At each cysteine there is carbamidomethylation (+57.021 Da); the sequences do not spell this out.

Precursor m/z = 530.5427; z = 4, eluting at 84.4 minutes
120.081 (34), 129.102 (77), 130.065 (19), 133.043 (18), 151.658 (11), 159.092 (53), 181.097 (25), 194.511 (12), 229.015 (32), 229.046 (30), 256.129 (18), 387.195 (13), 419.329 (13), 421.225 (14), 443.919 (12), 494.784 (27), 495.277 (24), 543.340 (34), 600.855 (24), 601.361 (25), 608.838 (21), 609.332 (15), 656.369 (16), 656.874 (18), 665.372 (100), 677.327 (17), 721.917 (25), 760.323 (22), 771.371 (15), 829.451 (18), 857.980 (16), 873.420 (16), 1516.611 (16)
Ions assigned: [(543.340, "y9(2+)"), (600.855, "y10(2+) +D"), (665.372, "y11(2+) +E"), (443.919, "y11(3+)"), (721.917, "y12(2+) +L"), (829.451, "y14(2+) +NT"), (857.980, "y15(2+) +G"), (677.327, "b6"), (656.369, "y11-18(2+)"), (656.874, "y11-17(2+)"), (387.195, "b7-17(2+)"), (120.081, "Imm-F"), (601.361, "y10(2+) isotope")]
Peptide call: KEFGNTLEDKARELISRI (0.90)
Calculated monoisotopic mass: 2118.1433 Da | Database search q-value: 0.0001 | From protein: Apolipoprotein C-I (APOC1, P02654) | Observed mass: 2118.142 Da | Residues the ladder does not order: K1-F3, N5-T6, K10-I18

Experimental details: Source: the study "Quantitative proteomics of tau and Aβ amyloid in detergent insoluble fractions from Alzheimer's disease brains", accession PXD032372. In terms of species, the sample is from Homo sapiens. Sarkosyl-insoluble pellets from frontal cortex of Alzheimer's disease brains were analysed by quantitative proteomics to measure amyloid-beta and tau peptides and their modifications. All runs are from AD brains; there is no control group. Conditions of this sample: material: frontal cortex; clinical group: Alzheimer's disease. The protein sample was treated with Lys-N for digestion. Fragmentation was carried out by HCD, with Orbitrap Eclipse as the instrument.